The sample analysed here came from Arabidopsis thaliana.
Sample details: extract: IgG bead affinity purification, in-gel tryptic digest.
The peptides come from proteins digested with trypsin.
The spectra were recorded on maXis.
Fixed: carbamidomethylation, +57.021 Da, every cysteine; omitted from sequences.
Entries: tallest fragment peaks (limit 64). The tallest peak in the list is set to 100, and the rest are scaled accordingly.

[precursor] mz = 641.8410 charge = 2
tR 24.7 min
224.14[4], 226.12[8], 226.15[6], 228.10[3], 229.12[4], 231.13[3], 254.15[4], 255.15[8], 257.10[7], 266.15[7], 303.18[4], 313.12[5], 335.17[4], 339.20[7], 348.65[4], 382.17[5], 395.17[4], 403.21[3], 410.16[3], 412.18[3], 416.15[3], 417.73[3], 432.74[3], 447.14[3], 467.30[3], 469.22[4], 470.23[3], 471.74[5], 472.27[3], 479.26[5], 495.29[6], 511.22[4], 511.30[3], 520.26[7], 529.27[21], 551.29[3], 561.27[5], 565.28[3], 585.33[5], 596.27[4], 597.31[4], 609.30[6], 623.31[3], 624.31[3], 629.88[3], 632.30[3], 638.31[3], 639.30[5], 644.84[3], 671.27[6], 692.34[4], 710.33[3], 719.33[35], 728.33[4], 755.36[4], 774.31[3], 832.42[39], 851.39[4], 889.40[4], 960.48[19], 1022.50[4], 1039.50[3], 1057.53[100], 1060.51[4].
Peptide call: PKPQLSAEEAGR
Confidence in the match: 0.99
Molecular formula: C54H91N17O19; Calculated mass: 1281.6677 Da; Explained intensity: 55%; Backbone bonds with an ion: 7 of 11; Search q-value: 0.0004; Cleavage: one end was not made by the enzyme; Order taken from the database: P1-K2, A10-R12
Fragment annotation:
224.14[4] n/a, 226.12[8] int. PQ, 226.15[6] b2, 228.10[3] n/a, 229.12[4] n/a, 231.13[3] n/a, 254.15[4] n/a, 255.15[8] n/a, 257.10[7] n/a, 266.15[7] n/a, 303.18[4] y3, 313.12[5] n/a, 335.17[4] n/a, 339.20[7] n/a, 348.65[4] n/a, 382.17[5] n/a, 395.17[4] n/a, 403.21[3] n/a, 410.16[3] n/a, 412.18[3] n/a, 416.15[3] n/a, 417.73[3] n/a, 432.74[3] n/a, 447.14[3] n/a, 467.30[3] int. KPQL, 469.22[4] n/a, 470.23[3] n/a, 471.74[5] y9-H2O 2+, 472.27[3] n/a, 479.26[5] n/a, 495.29[6] n/a, 511.22[4] n/a, 511.30[3] n/a, 520.26[7] y10-H2O 2+, 529.27[21] y10 2+, 551.29[3] n/a, 561.27[5] y5, 565.28[3] n/a, 585.33[5] n/a, 596.27[4] n/a, 597.31[4] n/a, 609.30[6] n/a, 623.31[3] n/a, 624.31[3] n/a, 629.88[3] n/a, 632.30[3] y6, 638.31[3] n/a, 639.30[5] n/a, 644.84[3] n/a, 671.27[6] n/a, 692.34[4] n/a, 710.33[3] n/a, 719.33[35] y7, 728.33[4] n/a, 755.36[4] n/a, 774.31[3] n/a, 832.42[39] y8, 851.39[4] n/a, 889.40[4] n/a, 960.48[19] y9, 1022.50[4] n/a, 1039.50[3] n/a, 1057.53[100] y10, 1060.51[4] n/a.